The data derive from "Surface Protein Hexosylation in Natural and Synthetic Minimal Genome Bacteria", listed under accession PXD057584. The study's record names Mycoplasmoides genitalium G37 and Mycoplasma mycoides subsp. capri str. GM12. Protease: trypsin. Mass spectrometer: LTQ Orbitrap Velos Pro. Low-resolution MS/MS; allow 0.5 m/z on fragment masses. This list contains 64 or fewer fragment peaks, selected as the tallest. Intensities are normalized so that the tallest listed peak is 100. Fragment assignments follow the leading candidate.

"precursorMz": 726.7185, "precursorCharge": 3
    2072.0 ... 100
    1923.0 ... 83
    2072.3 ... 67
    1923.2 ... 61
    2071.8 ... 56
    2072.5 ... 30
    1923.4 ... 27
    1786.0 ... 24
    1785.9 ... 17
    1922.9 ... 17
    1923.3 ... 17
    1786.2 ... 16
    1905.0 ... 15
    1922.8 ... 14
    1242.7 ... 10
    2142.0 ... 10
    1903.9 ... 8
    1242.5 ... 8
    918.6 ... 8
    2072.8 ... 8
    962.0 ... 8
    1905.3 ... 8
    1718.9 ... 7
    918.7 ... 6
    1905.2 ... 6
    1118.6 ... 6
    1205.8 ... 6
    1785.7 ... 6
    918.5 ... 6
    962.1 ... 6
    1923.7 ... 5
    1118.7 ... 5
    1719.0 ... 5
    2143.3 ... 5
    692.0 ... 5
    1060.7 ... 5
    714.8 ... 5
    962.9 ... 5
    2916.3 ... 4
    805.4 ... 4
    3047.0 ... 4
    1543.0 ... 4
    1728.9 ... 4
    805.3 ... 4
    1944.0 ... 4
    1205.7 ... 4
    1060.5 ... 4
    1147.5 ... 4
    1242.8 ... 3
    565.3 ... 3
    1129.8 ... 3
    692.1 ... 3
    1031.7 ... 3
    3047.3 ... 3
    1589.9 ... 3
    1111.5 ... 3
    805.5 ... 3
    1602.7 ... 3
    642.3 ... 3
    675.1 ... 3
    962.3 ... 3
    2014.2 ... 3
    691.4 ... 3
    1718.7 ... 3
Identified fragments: 805.4 (y7), 918.6 (y8 +I), 1031.7 (y9 +I), 1118.6 (y10 +S), 1205.8 (y11 +S), 1543.0 (y14 +ISH), 1728.9 (y16 +GE), 1786.0 (y17 +G), 1923.0 (y18 +H), 962.0 (y18(2+)), 675.1 (y19(3+) +V), 1060.7 (b10), 1147.5 (b11 +S), 1589.9 (b15), 1718.9 (b16 +E), 1905.0 (y18-H2O), 565.3 (b11-H2O(2+)), 1242.7 (b12-H2O), 2014.2 (b19-H2O)
Sequence: (+57.02)-VVHGGEISHSSIITDEILSK
How sure: 0.70
Close rivals: something else (0.30)
Neutral mass: 2177.134 Da